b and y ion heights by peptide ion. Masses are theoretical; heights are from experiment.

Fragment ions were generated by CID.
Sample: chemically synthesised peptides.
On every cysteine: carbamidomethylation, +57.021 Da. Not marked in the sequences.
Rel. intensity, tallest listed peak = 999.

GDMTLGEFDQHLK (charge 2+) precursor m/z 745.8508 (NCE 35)
260.197	20	y2
397.256	50	y3
405.144	70	b4
487.241	20	y8(2+)
518.228	80	b5
525.314	120	y4
543.783	80	y9(2+)
575.249	10	b6
594.306	140	y10(2+)
640.341	160	y5
659.827	300	y11(2+)
704.292	70	b7
717.340	669	y12(2+)
787.410	320	y6
851.360	20	b8
916.452	190	y7
966.387	60	b9
973.474	999	y8
1086.558	260	y9
1094.446	20	b10
1187.605	50	y10
1231.505	60	b11
1344.589	110	b12

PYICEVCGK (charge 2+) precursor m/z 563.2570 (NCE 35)
204.134	30	y2
261.123	470	b2
364.165	120	y3
374.207	120	b3
433.199	80	y7(2+)
463.233	140	y4
514.731	40	y8(2+)
534.238	70	b4
592.276	120	y5
663.281	70	b5
752.307	709	y6
762.349	80	b6
865.391	999	y7
922.380	50	b7
979.401	40	b8
1028.454	150	y8

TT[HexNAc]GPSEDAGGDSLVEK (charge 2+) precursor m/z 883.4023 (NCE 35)
276.155	70	y2
375.224	70	y3
406.182	10	b2
438.227	10	y9(2+)
488.308	40	y4
575.340	150	y5
652.304	150	y13(2+)
680.815	999	y14(2+)
690.367	50	y6
747.388	60	y7
776.331	50	b6
804.410	250	y8
832.878	20	y15(2+)
875.447	130	y9
990.474	160	y10
1076.438	40	b10
1119.516	100	y11
1191.465	30	b11
1206.548	30	y12
1278.497	20	b12
1303.601	70	y13
1360.623	100	y14

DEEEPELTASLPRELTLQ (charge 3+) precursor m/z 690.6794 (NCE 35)
245.077	40	b2
260.160	50	y2
361.208	80	y3
374.119	30	b3
428.748	80	y7(2+)
474.292	10	y4
485.290	40	y8(2+)
503.162	100	b4
528.806	40	y9(2+)
564.325	50	y10(2+)
600.215	80	b5
603.335	60	y5
614.848	50	y11(2+)
729.257	30	b6
734.352	20	b13(2+)
735.912	20	y13(2+)
759.436	30	y6
784.438	250	y14(2+)
798.873	50	b14(2+)
842.341	80	b7
848.959	60	y15(2+)
855.415	440	b15(2+)
856.489	619	y7
905.939	220	b16(2+)
913.481	180	y16(2+)
943.389	50	b8
962.481	999	b17(2+)
969.573	30	y8
1014.426	20	b9
1056.605	30	y9
1101.458	40	b10
1214.542	20	b11

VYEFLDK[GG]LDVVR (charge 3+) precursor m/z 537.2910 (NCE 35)
175.119	20	y1
263.139	140	b2
274.187	50	y2
373.256	70	y3
392.182	40	b3
422.256	80	y6(2+)
479.769	110	y7(2+)
488.283	260	y4
505.253	30	b7(2+)
561.795	20	b8(2+)
601.367	110	y5
609.846	160	y9(2+)
619.309	30	b9(2+)
652.334	40	b5
668.843	10	b10(2+)
674.367	999	y10(2+)
755.899	170	y11(2+)
767.361	30	b6
843.505	10	y6
958.532	10	y7
1009.499	20	b7

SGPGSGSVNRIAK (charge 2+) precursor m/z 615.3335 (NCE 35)
218.150	152	y2
242.114	68	b3
299.135	68	b4
331.234	68	y3
350.727	51	y6(2+)
386.167	34	b5
394.243	17	y7(2+)
422.754	34	y8(2+)
443.188	51	b6
450.220	17	b10(2+)
466.270	68	y9(2+)
487.335	288	y4
494.780	254	y10(2+)
506.762	135	b11(2+)
530.221	102	b7
542.281	271	b12(2+)
543.307	999	y11(2+)
571.817	491	y12(2+)
601.378	271	y5
629.289	34	b8
700.446	135	y6
743.332	34	b9
787.478	220	y7
844.500	457	y8
899.433	102	b10
931.532	186	y9
988.553	135	y10
1012.517	254	b11
1083.554	339	b12
1085.606	17	y11

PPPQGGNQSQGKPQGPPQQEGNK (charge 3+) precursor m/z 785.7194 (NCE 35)
318.177	66	y3
420.224	33	b4
447.220	16	y4
477.246	16	b5
575.278	16	y5
588.791	16	b12(2+)
590.291	344	y11(2+)
637.318	33	b13(2+)
648.310	33	b7
654.339	33	y12(2+)
682.849	131	y13(2+)
701.347	33	b14(2+)
703.337	16	y6
729.858	33	b15(2+)
776.369	66	b8
800.390	33	y7
863.401	49	b9
890.940	49	b18(2+)
897.442	197	y8
939.956	66	y18(2+)
954.464	279	y9
968.467	262	y19(2+)
991.459	147	b10
1019.490	147	b20(2+)
1032.496	33	y20(2+)
1048.001	16	b21(2+)
1048.481	115	b11
1081.023	999	y21(2+)
1082.522	410	y10
1105.023	98	b22(2+)
1129.549	115	y22(2+)
1176.576	164	b12
1179.575	606	y11
1364.692	16	y13

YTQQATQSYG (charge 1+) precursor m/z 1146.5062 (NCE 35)
521.235	82	b4
555.241	31	y5
592.273	224	b5
626.278	82	y6
693.320	153	b6
754.337	112	y7
821.379	408	b7
882.395	122	y8
908.411	510	b8
1071.474	999	b9

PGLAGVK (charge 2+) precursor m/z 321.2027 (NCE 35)
147.113	240	y1
155.081	230	b2
244.166	30	y5(2+)
246.181	30	y2
268.166	140	b3
303.203	160	y3
339.203	100	b4
374.240	210	y4
396.224	140	b5
487.324	350	y5
495.293	180	b6
544.345	999	y6